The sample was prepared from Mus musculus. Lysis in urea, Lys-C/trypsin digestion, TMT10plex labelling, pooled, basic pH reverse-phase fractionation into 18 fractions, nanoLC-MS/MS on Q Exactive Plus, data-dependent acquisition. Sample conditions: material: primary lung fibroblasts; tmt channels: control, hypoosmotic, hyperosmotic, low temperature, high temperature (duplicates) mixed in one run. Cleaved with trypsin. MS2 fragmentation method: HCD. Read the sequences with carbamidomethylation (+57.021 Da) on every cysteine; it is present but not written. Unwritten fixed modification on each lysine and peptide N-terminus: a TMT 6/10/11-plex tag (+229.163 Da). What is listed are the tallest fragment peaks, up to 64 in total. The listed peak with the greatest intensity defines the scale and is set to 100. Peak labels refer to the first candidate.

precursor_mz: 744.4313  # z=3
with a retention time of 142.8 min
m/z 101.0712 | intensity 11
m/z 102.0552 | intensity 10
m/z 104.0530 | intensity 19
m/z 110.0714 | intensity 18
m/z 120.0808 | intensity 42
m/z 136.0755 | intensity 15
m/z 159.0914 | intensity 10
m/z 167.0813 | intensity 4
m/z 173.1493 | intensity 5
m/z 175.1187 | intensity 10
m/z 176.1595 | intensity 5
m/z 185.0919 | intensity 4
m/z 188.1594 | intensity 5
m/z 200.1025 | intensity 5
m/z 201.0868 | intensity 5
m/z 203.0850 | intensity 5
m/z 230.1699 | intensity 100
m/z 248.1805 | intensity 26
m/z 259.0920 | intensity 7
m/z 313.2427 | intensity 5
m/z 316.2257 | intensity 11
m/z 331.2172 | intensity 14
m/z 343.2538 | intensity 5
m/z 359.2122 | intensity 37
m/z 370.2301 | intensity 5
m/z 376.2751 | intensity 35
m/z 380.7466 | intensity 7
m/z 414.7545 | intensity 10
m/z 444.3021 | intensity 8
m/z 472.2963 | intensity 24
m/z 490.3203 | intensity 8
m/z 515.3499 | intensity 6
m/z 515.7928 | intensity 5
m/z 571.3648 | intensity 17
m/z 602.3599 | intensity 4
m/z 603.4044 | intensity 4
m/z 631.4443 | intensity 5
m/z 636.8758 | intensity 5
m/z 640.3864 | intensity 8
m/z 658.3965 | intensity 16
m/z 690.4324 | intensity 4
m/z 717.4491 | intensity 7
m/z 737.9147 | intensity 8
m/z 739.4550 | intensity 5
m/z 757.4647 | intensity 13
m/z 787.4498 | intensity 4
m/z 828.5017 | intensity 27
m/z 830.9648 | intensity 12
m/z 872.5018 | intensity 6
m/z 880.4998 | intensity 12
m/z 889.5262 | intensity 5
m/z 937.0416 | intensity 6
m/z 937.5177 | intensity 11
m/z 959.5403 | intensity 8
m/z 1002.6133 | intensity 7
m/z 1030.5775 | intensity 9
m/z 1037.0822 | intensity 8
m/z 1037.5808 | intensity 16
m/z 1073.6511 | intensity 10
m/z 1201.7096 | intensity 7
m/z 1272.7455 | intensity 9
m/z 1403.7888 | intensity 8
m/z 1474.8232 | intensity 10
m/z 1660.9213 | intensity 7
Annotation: 376.2751 y1 +K; 631.4443 y3 +VR; 316.2257 y3^2; 380.7466 y4^2 +E; 889.5262 y5 +E; 1002.6133 y6 +L; 1073.6511 y7 +A; 1201.7096 y8 +Q; 1272.7455 y9 +A; 636.8758 y9^2; 1403.7888 y10 +M; 1474.8232 y11 +A; 737.9147 y11^2; 787.4498 y12^2 +V; 1660.9213 y13 +S; 830.9648 y13^2; 880.4998 y14^2 +V; 937.0416 y15^2 +I; 359.2122 b1 +E; 472.2963 b2 +I; 571.3648 b3 +V; 658.3965 b4 +S; 757.4647 b5 +V; 828.5017 b6 +A; 959.5403 b7 +M; 1030.5775 b8 +A; 515.3499 y2-NH3; 872.5018 y5-NH3; 640.3864 b4-H2O; 739.4550 b5-H2O; 331.2172 a1; 444.3021 a2; 200.1025 int. AQ; 203.0850 int. AM; 259.0920 int. EE; 101.0712 Imm-Q; 102.0552 Imm-E; 104.0530 Imm-M; 230.1699 intact tag
Sequences that fit:
1. EIVSVAMAQALEEVRK (confidence 99%)
Modified residues: only the fixed ones
Formula: C92[13C]8H173N23[15N]2O29S
Calculated monoisotopic mass: 2230.2761 Da
Error: -1.8 ppm
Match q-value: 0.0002